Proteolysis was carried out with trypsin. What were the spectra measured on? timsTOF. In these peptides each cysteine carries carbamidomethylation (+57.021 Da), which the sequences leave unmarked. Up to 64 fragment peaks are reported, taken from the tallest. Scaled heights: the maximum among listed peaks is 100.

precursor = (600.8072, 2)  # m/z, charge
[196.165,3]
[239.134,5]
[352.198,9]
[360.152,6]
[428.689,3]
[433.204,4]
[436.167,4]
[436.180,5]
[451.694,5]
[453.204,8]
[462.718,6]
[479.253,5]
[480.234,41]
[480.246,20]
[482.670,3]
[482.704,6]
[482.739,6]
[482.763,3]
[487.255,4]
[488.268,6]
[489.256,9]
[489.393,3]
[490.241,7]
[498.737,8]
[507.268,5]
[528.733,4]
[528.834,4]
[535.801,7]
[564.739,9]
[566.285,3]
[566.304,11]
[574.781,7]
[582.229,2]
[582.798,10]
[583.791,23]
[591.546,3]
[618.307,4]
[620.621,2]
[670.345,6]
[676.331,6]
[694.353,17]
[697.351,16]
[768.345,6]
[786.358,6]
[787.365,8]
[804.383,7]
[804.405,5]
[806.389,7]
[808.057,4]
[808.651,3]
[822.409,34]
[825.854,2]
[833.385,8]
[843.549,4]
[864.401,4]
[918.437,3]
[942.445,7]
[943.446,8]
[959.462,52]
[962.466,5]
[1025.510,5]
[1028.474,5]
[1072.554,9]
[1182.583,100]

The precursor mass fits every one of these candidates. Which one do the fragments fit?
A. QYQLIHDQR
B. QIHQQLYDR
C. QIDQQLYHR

B, namely QIHQQLYDR. b and y ion matches: 1 for A, 8 for B and 3 for C.

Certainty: 0.99
Matched peaks: 436.18 is y3-NH3, 453.20 is y3, 480.23 is y7++, 489.26 is b4-H2O, 490.24 is b4-NH3, 507.27 is b4, 566.29 is y4, 618.31 is b5-NH3, 676.33 is y5-H2O, 694.35 is y5, 804.41 is y6-H2O, 822.41 is y6, 942.45 is y7-NH3, 943.45 is y7-NH3 iso1, 959.46 is y7, 1072.55 is y8